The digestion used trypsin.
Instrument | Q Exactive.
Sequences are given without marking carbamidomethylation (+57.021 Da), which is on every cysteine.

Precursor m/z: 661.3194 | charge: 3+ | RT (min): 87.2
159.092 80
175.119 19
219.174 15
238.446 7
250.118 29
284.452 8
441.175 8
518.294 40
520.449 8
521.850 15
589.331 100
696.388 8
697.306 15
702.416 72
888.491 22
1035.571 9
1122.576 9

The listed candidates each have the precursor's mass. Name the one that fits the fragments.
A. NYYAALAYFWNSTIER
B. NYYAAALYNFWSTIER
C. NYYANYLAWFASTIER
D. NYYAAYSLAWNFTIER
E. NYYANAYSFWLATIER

Pick E, NYYANAYSFWLATIER.

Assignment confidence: firm
Ions assigned:
| m/z | ion |
|---|---|
| 589.331 | y5+ |
| 159.092 | imm W |
| 702.416 | y6+ |
| 518.294 | y4+ |
| 250.118 | a2+ |
| 888.491 | y7+ |
| 175.119 | y1+ |
| 697.306 | b6+ |
| 1035.571 | y8+ |
| 1122.576 | y9+ |
| 441.175 | b3+ |